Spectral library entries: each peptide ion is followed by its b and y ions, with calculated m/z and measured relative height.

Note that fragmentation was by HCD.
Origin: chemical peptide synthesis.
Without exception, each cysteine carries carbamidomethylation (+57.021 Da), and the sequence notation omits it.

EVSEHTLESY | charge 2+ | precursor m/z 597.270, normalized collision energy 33
182.081	100	y1
229.118	7	b2
269.113	79	y2
398.156	7	y3
582.252	9	b5
683.299	17	b6
749.346	5	y6
796.384	12	b7
925.426	20	b8
965.421	9	y8
1012.458	6	b9

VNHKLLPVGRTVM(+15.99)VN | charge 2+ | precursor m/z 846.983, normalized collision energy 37
133.061	15	y1
214.119	9	b2
232.129	6	y2
351.178	100	b3
479.272	46	b4
592.357	69	b5
705.441	30	b6
891.472	7	y8
988.524	73	y9
1101.609	34	y10
1214.693	36	y11
1342.787	12	y12

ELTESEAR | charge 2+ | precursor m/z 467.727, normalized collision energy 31
175.119	15	y1
243.134	15	b2
246.156	23	y2
346.664	5	y6^2
375.199	17	y3
462.231	100	y4
591.273	46	y5
692.321	100	y6
805.405	5	y7

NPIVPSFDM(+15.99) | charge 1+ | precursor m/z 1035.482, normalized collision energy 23
212.103	2	b2
325.187	9	b3
424.255	18	b4
608.340	1	b6
612.233	100	y5
711.302	13	y6
755.409	3	b7
824.386	1	y7
870.436	2	b8
921.439	4	y8

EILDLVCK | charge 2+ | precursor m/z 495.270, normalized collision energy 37
147.113	8	y1
243.134	9	b2
307.143	100	y2
406.212	29	y3
519.296	25	y4
634.323	35	y5
747.407	20	y6

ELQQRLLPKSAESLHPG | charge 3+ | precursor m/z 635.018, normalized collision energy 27
173.092	100	y2
243.134	3	b2
310.151	5	y3
328.180	3	b5^2
384.722	7	b6^2
441.264	4	b7^2
489.790	3	b8^2
510.267	5	y5
511.767	26	y10^2
568.309	8	y11^2
597.354	5	b10^2
632.872	3	b11^2
655.352	5	b5
697.394	2	b12^2
710.347	6	y7
766.931	3	y14^2
768.436	11	b6
797.379	20	y8
830.960	6	y15^2
865.981	72	b15^2
881.520	56	b7
925.474	5	y9
1022.527	13	y10
1106.668	2	b9

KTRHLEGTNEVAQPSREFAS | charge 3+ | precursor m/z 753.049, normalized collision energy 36
106.050	8	y1
177.087	4	y2
318.701	2	b5^2
383.222	5	b6^2
386.251	5	b3
397.196	10	y7^2
411.733	4	b7^2
453.198	3	y4
462.257	9	b8^2
519.278	35	b9^2
523.310	4	b4
583.799	85	b10^2
609.299	4	y5
633.333	32	b11^2
636.394	8	b5
668.852	20	b12^2
696.331	7	y6
732.881	7	b13^2
765.437	11	b6
793.384	100	y7
822.458	4	b7
921.442	20	y8
923.506	4	b8
967.496	3	b17^2
992.480	58	y9
1037.549	5	b9
1041.030	1	b18^2
1065.022	2	y19^2
1091.548	10	y10
1166.591	10	b10
1220.591	3	y11
1265.660	1	b11
1336.697	3	b12